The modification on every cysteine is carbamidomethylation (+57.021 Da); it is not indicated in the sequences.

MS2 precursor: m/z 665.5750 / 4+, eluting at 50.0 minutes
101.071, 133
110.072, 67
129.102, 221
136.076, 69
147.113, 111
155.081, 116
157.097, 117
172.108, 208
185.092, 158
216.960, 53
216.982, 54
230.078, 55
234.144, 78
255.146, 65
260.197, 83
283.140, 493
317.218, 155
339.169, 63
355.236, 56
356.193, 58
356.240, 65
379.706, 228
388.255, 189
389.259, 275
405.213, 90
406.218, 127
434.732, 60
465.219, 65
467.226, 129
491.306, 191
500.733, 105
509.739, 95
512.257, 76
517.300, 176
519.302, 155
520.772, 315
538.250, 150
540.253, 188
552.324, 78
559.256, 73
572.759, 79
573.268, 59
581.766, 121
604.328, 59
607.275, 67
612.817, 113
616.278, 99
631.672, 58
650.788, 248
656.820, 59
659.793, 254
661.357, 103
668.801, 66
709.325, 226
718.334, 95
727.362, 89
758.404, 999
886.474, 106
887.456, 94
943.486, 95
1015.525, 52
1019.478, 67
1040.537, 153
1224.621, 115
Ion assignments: 758.404 (y8), 283.140 (internal PGQ), 520.772 (y11++), 659.793 (b15-H2O++), 379.706 (y8++), 709.325 (b16-H2O++), 129.102 (y1-H2O), 517.300 (y5), 185.092 (internal PS), 1040.537 (y11), 538.250 (b12++), 101.071 (immonium Q), 467.226 (internal PSPGQ), 581.766 (b13++), 157.097 (internal PS-CO), 155.081 (internal GP), 1224.621 (y13), 612.817 (y13++), 147.113 (y1), 500.733 (b11-H2O++), 661.357 (y7), 616.278 (b14-H2O++), 509.739 (b11++), 943.486 (y10), 718.334 (b16++), 572.759 (b13-H2O++), 234.144 (y2), 512.257 (y11-NH3++), 110.072 (immonium H), 1019.478 (b23-H2O++), 668.801 (b15++), 465.219 (b10-H2O++), 339.169 (internal PSPG), 434.732 (y9-H2O++), 604.328 (y6)
Top candidate: GSHVHSGPTSAGSSSVPSPGQPGSPSVSK, 0.99
Modified residues: none
Formula: C110H175N35O42
Share of listed intensity explained: 64%
Bonds covered: 13 of 28
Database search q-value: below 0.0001
Source protein: Protein piccolo (PCLO, Q9Y6V0)
Location: 4647-4675
Protein's organism: Homo sapiens
Precursor neutral mass: 2658.271 Da
Residues the ladder does not order: G1-A11, P17-S18, G20-Q21, P25-V27

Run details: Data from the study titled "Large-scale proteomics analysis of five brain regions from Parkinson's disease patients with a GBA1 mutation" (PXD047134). Organism(s): Homo sapiens. Cleaved with trypsin. Peptides were fragmented with HCD and the spectra were recorded on Q Exactive HF.